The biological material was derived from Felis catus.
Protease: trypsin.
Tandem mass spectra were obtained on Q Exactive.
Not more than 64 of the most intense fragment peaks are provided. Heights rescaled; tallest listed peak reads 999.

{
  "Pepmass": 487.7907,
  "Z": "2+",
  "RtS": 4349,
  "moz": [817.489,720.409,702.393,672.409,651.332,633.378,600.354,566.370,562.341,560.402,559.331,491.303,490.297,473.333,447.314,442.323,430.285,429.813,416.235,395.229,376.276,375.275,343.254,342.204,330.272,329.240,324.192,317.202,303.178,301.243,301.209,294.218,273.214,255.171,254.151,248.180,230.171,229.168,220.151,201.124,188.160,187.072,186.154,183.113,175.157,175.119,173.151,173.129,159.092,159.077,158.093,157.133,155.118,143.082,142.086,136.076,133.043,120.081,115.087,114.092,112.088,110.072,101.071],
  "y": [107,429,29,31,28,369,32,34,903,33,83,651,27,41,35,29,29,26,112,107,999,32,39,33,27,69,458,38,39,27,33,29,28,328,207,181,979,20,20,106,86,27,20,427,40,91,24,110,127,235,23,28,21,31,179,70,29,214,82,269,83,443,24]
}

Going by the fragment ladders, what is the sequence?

The precursor m/z of 487.7907 at charge 2+ translates to a neutral mass of 973.567 Da.

y series read C-terminus first; origin at water plus a proton (19.018):
y1 376.276: +357.258 = K(+229.16)
y2 491.303: +115.027 = D
y3 562.341: +71.038 = A
y4 633.378: +71.037 = A
y5 720.409: +87.031 = S
From the last y ion to the whole peptide (MH+): 254.17 = a gap, not read here

The b series is read from the N-terminus and starts from a proton (1.007):
b1 142.086: +141.079 = V with the terminal +42.01
b2 255.171: +113.085 = L/I
b3 342.204: +87.033 = S

Matched to (ac)-VLSAADK(tmt), 973.565 Da calc. The mass differences alone cannot distinguish L from I.

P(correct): 99%
Labelled peaks: 114.092: a1; 115.087: int AA-CO; 142.086: b1; 143.082: int AA; 159.077: int SA; 173.129: int LS-CO; 183.113: int LS-H2O; 187.072: int AD; 201.124: int LS; 230.171: cleaved tag; 255.171: b2; 324.192: b3-H2O; 342.204: b3; 376.276: y1; 395.229: b4-H2O; 491.303: y2; 562.341: y3; 633.378: y4; 702.393: y5-H2O; 720.409: y5